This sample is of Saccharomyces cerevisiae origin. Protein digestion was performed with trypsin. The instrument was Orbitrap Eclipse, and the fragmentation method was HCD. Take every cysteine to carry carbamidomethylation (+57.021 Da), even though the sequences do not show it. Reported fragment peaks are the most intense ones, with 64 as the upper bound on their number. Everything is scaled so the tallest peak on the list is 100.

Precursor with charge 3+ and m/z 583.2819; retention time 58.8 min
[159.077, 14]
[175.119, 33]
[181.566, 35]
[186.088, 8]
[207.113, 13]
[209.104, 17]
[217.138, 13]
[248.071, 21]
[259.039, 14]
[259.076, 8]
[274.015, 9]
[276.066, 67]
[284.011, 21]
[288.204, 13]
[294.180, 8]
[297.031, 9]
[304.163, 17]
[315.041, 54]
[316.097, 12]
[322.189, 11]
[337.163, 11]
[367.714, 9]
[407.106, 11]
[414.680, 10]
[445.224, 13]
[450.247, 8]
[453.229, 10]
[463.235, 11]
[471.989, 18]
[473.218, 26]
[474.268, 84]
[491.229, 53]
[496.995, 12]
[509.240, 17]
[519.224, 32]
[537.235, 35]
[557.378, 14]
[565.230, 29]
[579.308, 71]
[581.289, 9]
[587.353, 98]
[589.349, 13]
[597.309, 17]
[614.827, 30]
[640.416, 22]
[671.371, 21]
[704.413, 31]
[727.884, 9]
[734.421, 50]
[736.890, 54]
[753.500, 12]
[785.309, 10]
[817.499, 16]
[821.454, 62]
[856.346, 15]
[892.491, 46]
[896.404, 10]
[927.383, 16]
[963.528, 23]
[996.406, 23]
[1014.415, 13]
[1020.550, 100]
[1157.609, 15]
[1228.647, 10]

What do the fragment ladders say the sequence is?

Precursor m/z 583.2819 at 3+ works out to 1746.824 Da neutral mass.

y series, C-terminal end first, starting from the mass of water plus a proton (19.018):
y1 175.119: +156.101 = R
y2 304.163: +129.044 = E
y 474.268: +170.105 = perhaps A + V, or G + L/I (order unknown)
y 587.353: +113.085 = L/I
y 734.421: +147.068 = F
y 821.454: +87.033 = S
y 892.491: +71.037 = A
y 963.528: +71.037 = A
y 1020.550: +57.022 = G
y 1157.609: +137.059 = H
y 1228.647: +71.038 = A
Spacing between the final y ion and MH+: 519.18 = residues left unassigned

b series (read from the N-terminus; start 1.007, a proton):
b2 276.066: +275.059 = perhaps C(+57.02) + D (order unknown)
b3 407.106: +131.040 = M
b 785.309: +378.203 = residues left unassigned
b 856.346: +71.037 = A
b 927.383: +71.037 = A
b 1014.415: +87.032 = S

From b 407.106, y 1228.647 and the neutral mass: 113.09 = L/I

From these steps alone: [275.059]MLAHGAASFL[170.105]ER. Each L may be isoleucine.

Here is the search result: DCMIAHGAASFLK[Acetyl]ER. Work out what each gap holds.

275.059: DC[Carbamidomethyl], 275.058 by calculation
170.105: K[Acetyl], 170.106 by calculation
The whole peptide comes to 1746.818 Da, against 1746.824 measured.

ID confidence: near certain
What each peak is: internal AS at 159.077, y1 at 175.119, internal AH at 209.104, a2 at 248.071, b2 at 276.066, y4(2+) at 294.180, y2 at 304.163, internal IAH at 322.189, internal AHGA at 337.163, y5(2+) at 367.714, b3 at 407.106, internal MIAH at 453.229, y3 at 474.268, y10(2+) at 579.308, y4 at 587.353, y11(2+) at 614.827, y12(2+) at 671.371, y13-H2O(2+) at 727.884, y5 at 734.421, y13(2+) at 736.890, b7 at 785.309, y6 at 821.454, b8 at 856.346, y7 at 892.491, b9 at 927.383, y8 at 963.528, b10-H2O at 996.406, b10 at 1014.415, y9 at 1020.550, y10 at 1157.609, y11 at 1228.647